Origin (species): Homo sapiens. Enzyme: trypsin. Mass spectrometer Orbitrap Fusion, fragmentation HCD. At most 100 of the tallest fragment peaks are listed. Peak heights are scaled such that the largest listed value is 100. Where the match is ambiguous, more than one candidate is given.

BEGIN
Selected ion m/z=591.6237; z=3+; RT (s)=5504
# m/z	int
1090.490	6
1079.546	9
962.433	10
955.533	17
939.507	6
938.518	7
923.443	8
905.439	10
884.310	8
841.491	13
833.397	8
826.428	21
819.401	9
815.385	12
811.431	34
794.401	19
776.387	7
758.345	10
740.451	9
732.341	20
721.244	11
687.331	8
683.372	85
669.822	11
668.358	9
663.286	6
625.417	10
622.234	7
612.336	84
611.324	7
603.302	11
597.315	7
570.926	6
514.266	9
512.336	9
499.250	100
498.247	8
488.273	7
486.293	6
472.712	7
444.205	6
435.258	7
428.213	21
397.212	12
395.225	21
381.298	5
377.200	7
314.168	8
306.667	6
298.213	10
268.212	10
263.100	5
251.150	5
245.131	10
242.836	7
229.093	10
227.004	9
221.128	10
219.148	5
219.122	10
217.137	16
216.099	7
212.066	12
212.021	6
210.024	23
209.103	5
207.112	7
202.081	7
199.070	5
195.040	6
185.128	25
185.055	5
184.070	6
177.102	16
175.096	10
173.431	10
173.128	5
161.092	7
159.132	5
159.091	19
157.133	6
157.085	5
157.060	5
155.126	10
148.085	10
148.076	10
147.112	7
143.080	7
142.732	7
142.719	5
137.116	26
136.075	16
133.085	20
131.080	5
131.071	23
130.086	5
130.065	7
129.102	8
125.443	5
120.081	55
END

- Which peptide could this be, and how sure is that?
  GFK(+8.01)FDETEQALANER(+10.01)
Match confidence: firm

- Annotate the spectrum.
  y1 +R(+10.01) = 185.128 | y2 +E = 314.168 | y3 +N = 428.213 | y4 +A = 499.250 | y5 +L = 612.336 | y5 2+ = 306.667 | y6 +A = 683.372 | y7 +Q = 811.431 | b4 = 488.273 | b5 +D = 603.302 | b6 +E = 732.341 | b7 +T = 833.397 | b8 +E = 962.433 | b9 +Q = 1090.490 | y7-NH3 = 794.401 | y7-H2O 2+ = 397.212 | y8-NH3 = 923.443 | y13-NH3 2+ = 776.387 | b7-H2O = 815.385 | b8-H2O 2+ = 472.712 | a2 = 177.102 | imm(F) = 120.081

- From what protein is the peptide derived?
  Probable ATP-dependent RNA helicase DDX46 (DDX46, Q7L014), residues 777 to 791.

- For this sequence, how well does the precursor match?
  theoretical_mz=591.6238; error=-0.2 ppm.

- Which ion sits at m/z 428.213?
  The ion observed at m/z 428.213 is y3. It represents the last 3 residues (NER), charge 1+.